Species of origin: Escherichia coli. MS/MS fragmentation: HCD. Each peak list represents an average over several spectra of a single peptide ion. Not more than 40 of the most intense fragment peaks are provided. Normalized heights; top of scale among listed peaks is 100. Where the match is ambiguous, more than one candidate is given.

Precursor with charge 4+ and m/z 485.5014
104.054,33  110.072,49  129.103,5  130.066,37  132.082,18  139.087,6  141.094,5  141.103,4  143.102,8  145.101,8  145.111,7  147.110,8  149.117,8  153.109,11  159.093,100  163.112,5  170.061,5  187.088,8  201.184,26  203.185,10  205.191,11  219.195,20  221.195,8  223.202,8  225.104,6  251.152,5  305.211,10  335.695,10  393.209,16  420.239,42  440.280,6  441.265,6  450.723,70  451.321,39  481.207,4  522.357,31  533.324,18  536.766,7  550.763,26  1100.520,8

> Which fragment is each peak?
imm. M 104.05 | imm. H 110.07 | imm. W 159.09 | internal-LH 251.15 | cleaved tag 305.21 | b3 2+ 335.70 | b4 2+ 393.21 | b1 420.24 | b5 2+ 450.72 | y1 451.32 | internal-LHDD 481.21 | y2 522.36 | b2 533.32 | b7 2+ 550.76 | b7 1100.52

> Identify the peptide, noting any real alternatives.
(itraq8)-DLHDDAEWMAK(itraq8) [99%]

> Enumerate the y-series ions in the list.
y1 and y2.

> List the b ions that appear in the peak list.
b1, b2, b3, b4, b5 and b7.

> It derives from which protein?
Oxygen-insensitive NAD(P)H nitroreductase (nfsB, P38489), residues 131 to 141.

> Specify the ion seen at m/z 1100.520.
Peak m/z 1100.520 -> b7: the first 7 residues (DLHDDAE), charge 1+.